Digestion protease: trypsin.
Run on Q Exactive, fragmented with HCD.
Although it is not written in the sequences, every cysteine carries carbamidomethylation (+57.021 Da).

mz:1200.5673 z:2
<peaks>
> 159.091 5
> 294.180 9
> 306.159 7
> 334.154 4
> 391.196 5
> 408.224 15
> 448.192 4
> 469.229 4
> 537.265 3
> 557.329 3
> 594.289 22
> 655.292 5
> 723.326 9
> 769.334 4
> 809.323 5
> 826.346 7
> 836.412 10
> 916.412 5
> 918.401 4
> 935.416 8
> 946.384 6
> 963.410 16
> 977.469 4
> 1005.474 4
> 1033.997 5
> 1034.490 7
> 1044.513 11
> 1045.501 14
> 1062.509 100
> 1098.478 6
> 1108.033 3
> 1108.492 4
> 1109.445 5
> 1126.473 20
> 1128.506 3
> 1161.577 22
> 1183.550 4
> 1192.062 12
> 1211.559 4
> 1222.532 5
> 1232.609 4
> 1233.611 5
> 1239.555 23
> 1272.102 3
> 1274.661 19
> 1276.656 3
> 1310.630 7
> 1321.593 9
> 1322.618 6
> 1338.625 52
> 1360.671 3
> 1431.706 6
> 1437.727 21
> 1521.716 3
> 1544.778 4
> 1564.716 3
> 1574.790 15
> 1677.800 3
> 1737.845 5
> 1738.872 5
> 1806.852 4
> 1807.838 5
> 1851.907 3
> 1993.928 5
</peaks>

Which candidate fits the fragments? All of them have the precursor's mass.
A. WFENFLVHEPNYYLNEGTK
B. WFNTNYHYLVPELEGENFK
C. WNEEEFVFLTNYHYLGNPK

Result: B, WFNTNYHYLVPELEGENFK. Matches among the b and y ions: 2 for A, 24 for B and 0 for C.

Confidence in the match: 99%
Assignments:
- 1062.509: y9
- 1338.625: b10
- 1239.555: b9
- 594.289: y5
- 1161.577: y10
- 1437.727: y12
- 1126.473: b8
- 1274.661: y11
- 963.410: b7
- 1574.790: y13
- 408.224: y3
- 1192.062: parent-NH3++
- 836.412: y7
- 1321.593: b10-NH3
- 294.180: y2
- 723.326: y6
- 935.416: a7
- 1034.490: y17++ M+1
- 826.346: b6
- 1310.630: a10
- 306.159: a2
- 1098.478: a8
- 946.384: b7-NH3
- 655.292: int. PELEGE
- 1033.997: y17++
- 809.323: b6-NH3
- 1109.445: b8-NH3
- 391.196: y3-NH3
- 159.091: immonium W
- 1737.845: y14
- 1222.532: b9-NH3
- 469.229: int. PELE
- 1211.559: a9
- 334.154: b2
- 448.192: b3
- 1806.852: b14
- 1677.800: b13
- 1564.716: b12
- 537.265: y4
- 1851.907: y15